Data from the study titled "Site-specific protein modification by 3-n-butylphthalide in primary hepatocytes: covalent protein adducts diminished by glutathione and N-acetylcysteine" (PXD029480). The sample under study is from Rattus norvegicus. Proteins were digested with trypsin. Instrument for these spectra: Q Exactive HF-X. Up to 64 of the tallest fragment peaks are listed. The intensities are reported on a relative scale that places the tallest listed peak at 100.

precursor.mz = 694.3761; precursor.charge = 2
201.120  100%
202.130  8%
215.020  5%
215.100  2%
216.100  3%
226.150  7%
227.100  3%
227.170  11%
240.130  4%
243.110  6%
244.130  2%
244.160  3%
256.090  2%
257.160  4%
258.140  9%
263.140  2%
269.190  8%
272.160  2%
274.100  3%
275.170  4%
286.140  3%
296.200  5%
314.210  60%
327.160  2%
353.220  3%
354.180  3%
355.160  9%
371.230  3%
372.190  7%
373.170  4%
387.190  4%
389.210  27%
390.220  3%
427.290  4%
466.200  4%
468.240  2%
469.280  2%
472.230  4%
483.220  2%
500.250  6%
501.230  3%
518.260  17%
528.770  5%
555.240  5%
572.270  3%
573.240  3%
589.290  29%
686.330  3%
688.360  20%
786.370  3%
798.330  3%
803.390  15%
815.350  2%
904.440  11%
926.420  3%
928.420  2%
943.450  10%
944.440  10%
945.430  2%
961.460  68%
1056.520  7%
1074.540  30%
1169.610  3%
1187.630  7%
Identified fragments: b2 = 201.120, int(DV) = 215.100, int(NQ) = 243.110, y2-H2O = 257.160, y2-NH3 = 258.140, int(LGT) = 272.160, y2 = 275.170, int(DVA) = 286.140, b3-H2O = 296.200, b3 = 314.210, y3-NH3 = 372.190, int(GTDV) = 373.170, y3 = 389.210, b4 = 427.290, y9-H2O^2+ = 472.230, y4-H2O = 500.250, y4-NH3 = 501.230, y4 = 518.260, y10-H2O^2+ = 528.770, y5-NH3 = 572.270, y5 = 589.290, y6 = 688.360, y7-NH3 = 786.370, y7 = 803.390, y8 = 904.440, y9-H2O = 943.450, y9-NH3 = 944.440, y9 = 961.460, y10-H2O = 1056.520, y10 = 1074.540, y11-H2O = 1169.610, y11 = 1187.630
Candidates, best first:
#1 SLLLGTDVAENQK (prob. 99%)
Modifications: none
Theoretical neutral mass: 1386.7355 Da
Mass error: +1.6 ppm
Residues the ladder does not order: S1-L2, Q12-K13